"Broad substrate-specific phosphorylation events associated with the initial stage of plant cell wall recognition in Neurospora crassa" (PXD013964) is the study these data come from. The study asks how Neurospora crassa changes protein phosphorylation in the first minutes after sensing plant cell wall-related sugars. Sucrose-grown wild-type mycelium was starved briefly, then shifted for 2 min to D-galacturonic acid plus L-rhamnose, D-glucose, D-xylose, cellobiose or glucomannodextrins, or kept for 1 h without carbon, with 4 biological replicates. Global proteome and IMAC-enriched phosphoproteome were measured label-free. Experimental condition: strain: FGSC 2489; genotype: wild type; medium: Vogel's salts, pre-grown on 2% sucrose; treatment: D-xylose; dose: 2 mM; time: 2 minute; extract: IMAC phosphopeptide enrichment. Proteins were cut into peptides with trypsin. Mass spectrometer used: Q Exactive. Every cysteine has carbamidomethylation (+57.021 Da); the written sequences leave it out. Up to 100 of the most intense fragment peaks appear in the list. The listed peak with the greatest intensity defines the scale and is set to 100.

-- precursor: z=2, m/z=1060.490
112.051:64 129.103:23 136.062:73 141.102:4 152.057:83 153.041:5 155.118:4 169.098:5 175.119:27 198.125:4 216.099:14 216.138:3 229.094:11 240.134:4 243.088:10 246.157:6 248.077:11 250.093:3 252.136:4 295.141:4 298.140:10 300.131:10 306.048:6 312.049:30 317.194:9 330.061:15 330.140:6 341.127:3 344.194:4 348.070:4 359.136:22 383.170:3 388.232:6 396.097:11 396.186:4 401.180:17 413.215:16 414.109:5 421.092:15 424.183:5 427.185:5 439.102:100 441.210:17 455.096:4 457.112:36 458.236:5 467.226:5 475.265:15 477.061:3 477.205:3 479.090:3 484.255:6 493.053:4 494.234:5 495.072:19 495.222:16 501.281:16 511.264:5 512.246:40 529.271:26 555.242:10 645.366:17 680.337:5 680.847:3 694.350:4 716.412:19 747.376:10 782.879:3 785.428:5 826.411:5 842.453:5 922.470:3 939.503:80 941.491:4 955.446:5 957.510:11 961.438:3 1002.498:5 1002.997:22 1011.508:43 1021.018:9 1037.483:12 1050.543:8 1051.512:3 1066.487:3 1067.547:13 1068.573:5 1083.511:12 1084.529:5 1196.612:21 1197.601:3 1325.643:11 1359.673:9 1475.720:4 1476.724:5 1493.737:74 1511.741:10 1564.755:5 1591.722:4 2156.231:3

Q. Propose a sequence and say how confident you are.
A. KTNNAPAEEQPGS(+79.97)AGLSAAAR (confidence 0.99)

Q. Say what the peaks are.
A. 175.119 [y1], 240.134 [int APA], 246.157 [y2], 298.140 [int PAE], 300.131 [int NNA], 317.194 [y3], 330.140 [int TNN], 344.194 [b3], 388.232 [y4], 401.180 [int TNNA], 427.185 [int PAEE], 441.210 [b4-NH3], 458.236 [b4], 475.265 [y5], 501.281 [a5], 511.264 [b5-H2O], 512.246 [b5-NH3], 529.271 [b5], 555.242 [int PAEEQ], 645.366 [y7], 680.337 [b7-NH3], 716.412 [y8], 747.376 [y16-H3PO4²⁺], 782.879 [y17-H3PO4²⁺], 785.428 [y9-H3PO4], 826.411 [b8], 842.453 [y10-H3PO4], 939.503 [y11-H3PO4], 955.446 [b9], 1011.508 [parent-H3PO4²⁺], 1037.483 [y11], 1066.487 [b10-NH3], 1067.547 [y12-H3PO4], 1083.511 [b10], 1196.612 [y13-H3PO4], 1325.643 [y14-H3PO4], 1493.737 [y16-H3PO4], 1564.755 [y17-H3PO4], 1591.722 [y16]